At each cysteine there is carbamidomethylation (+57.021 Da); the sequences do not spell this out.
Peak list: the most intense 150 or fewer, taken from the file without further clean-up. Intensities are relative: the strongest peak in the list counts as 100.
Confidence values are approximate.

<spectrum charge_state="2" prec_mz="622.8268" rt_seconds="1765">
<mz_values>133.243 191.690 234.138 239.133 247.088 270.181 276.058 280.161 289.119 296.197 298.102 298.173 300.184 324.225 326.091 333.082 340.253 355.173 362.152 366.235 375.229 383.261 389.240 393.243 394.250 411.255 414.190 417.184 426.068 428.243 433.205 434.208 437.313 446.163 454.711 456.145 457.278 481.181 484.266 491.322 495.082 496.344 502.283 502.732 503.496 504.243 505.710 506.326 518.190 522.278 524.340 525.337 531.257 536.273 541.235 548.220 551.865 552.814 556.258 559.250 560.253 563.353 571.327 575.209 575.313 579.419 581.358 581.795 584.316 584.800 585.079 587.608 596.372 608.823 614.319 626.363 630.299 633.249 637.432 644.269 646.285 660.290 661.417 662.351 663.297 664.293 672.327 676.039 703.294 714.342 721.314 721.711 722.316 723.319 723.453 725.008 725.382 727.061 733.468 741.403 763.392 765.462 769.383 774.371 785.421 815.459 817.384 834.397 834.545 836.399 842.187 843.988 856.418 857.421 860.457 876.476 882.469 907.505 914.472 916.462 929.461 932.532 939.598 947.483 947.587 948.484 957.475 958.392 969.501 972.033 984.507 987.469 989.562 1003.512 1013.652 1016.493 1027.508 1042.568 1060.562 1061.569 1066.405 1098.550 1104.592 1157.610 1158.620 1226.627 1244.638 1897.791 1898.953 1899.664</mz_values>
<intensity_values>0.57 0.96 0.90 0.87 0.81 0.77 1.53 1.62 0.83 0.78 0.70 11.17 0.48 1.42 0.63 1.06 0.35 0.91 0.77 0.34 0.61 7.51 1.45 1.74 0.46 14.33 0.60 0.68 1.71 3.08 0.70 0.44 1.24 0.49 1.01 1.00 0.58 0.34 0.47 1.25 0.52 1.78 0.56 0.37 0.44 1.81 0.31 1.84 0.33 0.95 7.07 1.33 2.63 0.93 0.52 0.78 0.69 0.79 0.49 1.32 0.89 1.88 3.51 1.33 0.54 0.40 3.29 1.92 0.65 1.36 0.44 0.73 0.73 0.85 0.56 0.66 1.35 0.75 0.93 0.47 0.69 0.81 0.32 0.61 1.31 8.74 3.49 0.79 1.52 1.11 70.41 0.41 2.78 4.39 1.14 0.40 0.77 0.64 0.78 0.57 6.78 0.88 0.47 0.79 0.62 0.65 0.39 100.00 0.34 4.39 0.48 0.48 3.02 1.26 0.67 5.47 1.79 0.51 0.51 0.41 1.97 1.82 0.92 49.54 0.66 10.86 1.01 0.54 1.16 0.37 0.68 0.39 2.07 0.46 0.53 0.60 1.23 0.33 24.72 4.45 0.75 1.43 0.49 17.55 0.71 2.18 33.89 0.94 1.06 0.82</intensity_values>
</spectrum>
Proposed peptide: SPLLIGCDLEK
How sure: near certain, 99%
Calculated mass: 1243.6482 Da
Bond coverage: 9 of 10
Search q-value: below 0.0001
From protein: Alpha-galactosidase (PDIGIT_LOCUS9330, A0A9W4UJM9)
Location: 302-312
Residues the ladder does not order: C7-D8
Fragment assignments:
- a3, 270.181
- b3-H2O, 280.161
- b3, 298.173
- PLL internal, 324.225
- GCD internal, 333.082
- a4, 383.261
- y3, 389.240
- b4-H2O, 393.243
- b4-H2O 13C, 394.250
- b4, 411.255
- a5, 496.344
- b5-H2O, 506.326
- CDLE internal, 518.190
- y9-NH3²⁺, 522.278
- b5, 524.340
- b6-H2O, 563.353
- b6, 581.358
- precursor-NH3²⁺, 614.319
- y5-H2O, 646.285
- y5, 664.293
- y6-H2O, 703.294
- y6, 721.314
- y6 13C, 722.316
- y7, 834.397
- b8, 856.418
- b8 13C, 857.421
- y8-H2O, 929.461
- y8, 947.483
- y8 13C, 948.484
- b9, 969.501
- y9-H2O, 1042.568
- y9, 1060.562
- y9 13C, 1061.569
- b10, 1098.550
- y10, 1157.610
- y10 13C, 1158.620

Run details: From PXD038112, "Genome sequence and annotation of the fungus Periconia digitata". Taxon: Periconia digitata. Sample conditions: strain: Y3 (CNCM I-4278); material: mycelium. Digested with trypsin. Instrument | timsTOF Pro.